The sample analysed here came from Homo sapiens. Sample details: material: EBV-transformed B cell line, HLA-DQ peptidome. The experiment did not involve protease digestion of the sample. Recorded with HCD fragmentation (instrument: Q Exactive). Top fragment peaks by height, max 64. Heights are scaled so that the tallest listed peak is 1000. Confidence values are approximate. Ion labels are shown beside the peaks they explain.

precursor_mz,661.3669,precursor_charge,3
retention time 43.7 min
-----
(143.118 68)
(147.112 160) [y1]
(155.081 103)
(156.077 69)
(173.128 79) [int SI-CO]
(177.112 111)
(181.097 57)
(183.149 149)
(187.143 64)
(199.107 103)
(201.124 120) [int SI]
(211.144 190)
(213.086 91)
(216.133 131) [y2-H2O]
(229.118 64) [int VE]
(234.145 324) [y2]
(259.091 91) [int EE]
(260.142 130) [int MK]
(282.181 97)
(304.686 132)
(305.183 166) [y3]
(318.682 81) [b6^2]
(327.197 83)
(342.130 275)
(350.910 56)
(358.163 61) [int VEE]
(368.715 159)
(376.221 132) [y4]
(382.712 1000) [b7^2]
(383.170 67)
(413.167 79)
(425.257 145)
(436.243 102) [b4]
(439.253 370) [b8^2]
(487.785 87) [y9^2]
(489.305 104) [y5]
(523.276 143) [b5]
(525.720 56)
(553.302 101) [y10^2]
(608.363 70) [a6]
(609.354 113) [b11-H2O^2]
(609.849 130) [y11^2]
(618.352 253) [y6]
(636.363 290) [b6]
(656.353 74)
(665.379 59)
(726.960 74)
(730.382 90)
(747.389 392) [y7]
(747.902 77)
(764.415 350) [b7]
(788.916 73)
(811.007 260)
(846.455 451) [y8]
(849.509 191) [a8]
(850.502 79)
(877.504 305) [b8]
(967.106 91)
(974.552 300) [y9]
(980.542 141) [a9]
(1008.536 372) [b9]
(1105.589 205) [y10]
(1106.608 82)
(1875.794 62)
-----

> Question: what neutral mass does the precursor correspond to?
1981.079 Da, obtained as 3 × (m/z − 1.00728).

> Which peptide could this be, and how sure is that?
* ARAHSIQIMKVEEIAASK: near certain, 99%

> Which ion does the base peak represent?
The ion observed at m/z 382.712 is b7^2. It represents the first 7 residues (ARAHSIQ), charge 2+.

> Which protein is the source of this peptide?
Large ribosomal subunit protein eL20 (RPL18A, Q02543), residues 119 to 136.

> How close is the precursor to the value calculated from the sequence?
The calculated m/z comes out at 661.3666, for an error of +0.5 ppm.